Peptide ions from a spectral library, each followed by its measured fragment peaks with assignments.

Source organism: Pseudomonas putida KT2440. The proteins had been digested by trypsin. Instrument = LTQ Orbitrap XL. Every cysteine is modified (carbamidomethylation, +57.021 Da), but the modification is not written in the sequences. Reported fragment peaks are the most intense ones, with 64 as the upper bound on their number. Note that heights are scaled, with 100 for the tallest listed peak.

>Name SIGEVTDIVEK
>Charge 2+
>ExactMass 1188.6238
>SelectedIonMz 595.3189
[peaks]
84.081 (Intensität 2) = imm. K-17
86.097 (Intensität 14) = imm. L/I
120.081 (Intensität 3)
129.102 (Intensität 4) = y1-18
147.112 (Intensität 3) = y1
173.128 (Intensität 100) = a2
175.118 (Intensität 2)
187.072 (Intensität 3) = int. GE
201.123 (Intensität 21) = b2
226.118 (Intensität 2)
258.144 (Intensität 6) = b3
375.222 (Intensität 5) = y3
480.266 (Intensität 3)
488.306 (Intensität 2) = y4
615.293 (Intensität 2)
704.379 (Intensität 9) = y6
803.452 (Intensität 9) = y7
989.514 (Intensität 38) = y9
//
Probability: 99%